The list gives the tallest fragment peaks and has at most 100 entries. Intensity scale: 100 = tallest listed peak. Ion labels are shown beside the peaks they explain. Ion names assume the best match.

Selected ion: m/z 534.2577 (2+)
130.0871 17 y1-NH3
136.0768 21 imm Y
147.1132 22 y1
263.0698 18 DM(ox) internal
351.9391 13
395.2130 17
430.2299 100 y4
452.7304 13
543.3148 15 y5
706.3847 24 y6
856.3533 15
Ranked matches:
* VDM(ox)YLPADK (confidence 99%)
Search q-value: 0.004; Observed mass: 1066.501 Da; Order not shown by the fragments: V1-M3, P6-D8

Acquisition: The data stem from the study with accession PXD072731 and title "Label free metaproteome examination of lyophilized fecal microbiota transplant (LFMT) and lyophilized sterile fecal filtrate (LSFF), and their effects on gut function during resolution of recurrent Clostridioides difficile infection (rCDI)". Material from Homo sapiens was analysed. Enzymatic digestion was performed using trypsin. Mass spectrometer Orbitrap Exploris 480, fragmentation HCD.